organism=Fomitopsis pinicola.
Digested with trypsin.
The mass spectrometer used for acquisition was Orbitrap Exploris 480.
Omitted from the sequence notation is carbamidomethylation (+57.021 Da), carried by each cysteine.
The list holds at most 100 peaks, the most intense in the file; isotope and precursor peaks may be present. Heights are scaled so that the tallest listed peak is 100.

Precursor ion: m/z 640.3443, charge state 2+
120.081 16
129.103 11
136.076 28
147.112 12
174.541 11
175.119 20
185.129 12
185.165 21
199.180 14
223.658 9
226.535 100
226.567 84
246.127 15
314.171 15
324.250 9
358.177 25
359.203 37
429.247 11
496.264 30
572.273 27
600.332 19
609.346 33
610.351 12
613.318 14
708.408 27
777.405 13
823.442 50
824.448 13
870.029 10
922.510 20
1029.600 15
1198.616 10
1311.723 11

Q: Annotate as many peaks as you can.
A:
175.119,y1 +R
359.203,y3 +PS
496.264,y4 +H
609.346,y5 +L
708.408,y6 +V
823.442,y7 +D
922.510,y8 +V
358.177,b3 +(-17.03)-QFV
572.273,b5 +VD
314.171,int VVD
120.081,immonium F
610.351,y5 isotope
824.448,y7 isotope

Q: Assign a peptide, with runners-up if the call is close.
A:
- (-17.03)-QFVVDVLHPSR, probability 0.99